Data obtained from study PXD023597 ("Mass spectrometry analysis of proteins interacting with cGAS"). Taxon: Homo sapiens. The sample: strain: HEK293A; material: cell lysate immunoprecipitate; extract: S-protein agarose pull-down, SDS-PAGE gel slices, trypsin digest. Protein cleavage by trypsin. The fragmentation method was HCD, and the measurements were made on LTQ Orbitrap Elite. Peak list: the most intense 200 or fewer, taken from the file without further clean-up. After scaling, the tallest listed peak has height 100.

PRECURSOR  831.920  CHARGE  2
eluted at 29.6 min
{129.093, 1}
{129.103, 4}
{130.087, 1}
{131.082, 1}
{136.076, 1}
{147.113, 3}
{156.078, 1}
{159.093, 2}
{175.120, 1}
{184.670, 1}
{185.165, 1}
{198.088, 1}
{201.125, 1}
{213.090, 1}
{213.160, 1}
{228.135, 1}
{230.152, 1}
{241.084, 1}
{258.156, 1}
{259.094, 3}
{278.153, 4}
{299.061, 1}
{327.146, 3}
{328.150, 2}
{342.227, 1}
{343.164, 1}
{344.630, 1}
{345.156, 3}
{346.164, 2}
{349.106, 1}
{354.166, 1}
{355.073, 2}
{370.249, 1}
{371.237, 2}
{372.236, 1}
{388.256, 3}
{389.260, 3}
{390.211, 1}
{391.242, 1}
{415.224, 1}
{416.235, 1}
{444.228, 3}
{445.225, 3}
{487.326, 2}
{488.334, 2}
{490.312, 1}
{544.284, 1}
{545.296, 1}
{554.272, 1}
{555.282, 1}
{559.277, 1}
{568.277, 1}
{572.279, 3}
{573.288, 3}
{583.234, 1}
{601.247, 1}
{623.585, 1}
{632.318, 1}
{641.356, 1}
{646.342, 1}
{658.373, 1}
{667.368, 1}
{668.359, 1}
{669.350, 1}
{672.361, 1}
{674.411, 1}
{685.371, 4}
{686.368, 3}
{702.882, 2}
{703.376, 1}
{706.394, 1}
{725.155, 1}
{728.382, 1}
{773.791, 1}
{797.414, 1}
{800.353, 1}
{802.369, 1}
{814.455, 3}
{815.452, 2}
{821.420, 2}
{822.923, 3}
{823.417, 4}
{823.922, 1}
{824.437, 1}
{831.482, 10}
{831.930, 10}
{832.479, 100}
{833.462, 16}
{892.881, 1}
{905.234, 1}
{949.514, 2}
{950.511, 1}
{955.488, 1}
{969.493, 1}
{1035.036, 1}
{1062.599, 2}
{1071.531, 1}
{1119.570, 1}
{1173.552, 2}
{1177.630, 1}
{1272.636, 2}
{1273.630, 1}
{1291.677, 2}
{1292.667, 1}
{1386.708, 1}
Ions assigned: 147.113 -> y1 +K; 278.153 -> y2 +M; 391.242 -> y3 +I; 490.312 -> y4 +V; 706.394 -> y6 +TD; 821.420 -> y7 +D; 949.514 -> y8 +K; 1062.599 -> y9 +I; 1177.630 -> y10 +D; 1291.677 -> y11 +N; 646.342 -> y11²⁺; 702.882 -> y12²⁺ +I; 259.094 -> b2 +EE; 601.247 -> b5 +IND; 1173.552 -> b10; 1272.636 -> b11 +V; 129.103 -> y1-H2O; 130.087 -> y1-NH3; 241.084 -> b2-H2O; 354.166 -> b3-H2O; 583.234 -> b5-H2O; 824.437 -> b7-H2O; 822.923 -> precursor-H2O²⁺; 823.417 -> precursor-NH3²⁺; 831.930 -> precursor²⁺; 343.164 -> int IND; 823.922 -> precursor-NH3²⁺ iso1; 950.511 -> y8 iso1; 1273.630 -> b11 iso1
Likeliest peptide: EEINDIKDTDVIMK
ID confidence: firm
PTMs: none; Monoisotopic mass: 1661.8182 Da; Intensity explained: 21%; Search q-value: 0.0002; Protein: Cyclic GMP-AMP synthase (CGAS, Q8N884); Location: 286-299; Protein's organism: Homo sapiens; Measured neutral mass: 1661.825 Da